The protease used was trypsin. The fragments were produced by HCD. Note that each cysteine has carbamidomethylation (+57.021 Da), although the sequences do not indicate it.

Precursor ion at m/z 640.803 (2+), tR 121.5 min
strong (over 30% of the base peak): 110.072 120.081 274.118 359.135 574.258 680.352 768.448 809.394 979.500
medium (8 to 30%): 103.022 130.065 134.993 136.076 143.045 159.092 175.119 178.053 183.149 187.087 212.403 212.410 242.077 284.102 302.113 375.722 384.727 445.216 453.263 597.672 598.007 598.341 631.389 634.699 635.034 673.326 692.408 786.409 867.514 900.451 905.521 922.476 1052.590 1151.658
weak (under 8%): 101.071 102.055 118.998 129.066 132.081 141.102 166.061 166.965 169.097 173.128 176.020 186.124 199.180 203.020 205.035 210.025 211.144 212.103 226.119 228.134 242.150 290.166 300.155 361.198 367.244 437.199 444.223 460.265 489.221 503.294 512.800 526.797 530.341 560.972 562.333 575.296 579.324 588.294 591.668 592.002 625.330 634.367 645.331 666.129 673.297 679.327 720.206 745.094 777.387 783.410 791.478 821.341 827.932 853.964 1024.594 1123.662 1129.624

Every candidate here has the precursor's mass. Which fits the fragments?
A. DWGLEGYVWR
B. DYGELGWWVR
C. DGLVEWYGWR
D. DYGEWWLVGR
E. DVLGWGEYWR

Answer: A (DWGLEGYVWR).

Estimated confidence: fairly confident, 90%
Peak annotations: E immonium = 102.055 | Y immonium = 136.076 | W immonium = 159.092 | y1 = 175.119 | a2 = 274.118 | b2-H2O = 284.102 | GLE internal = 300.155 | b2 = 302.113 | b3 = 359.135 | y2 = 361.198 | y3 = 460.265 | y5 = 680.352 | y6 = 809.394 | b7 = 821.341 | y7 = 922.476 | y8 = 979.500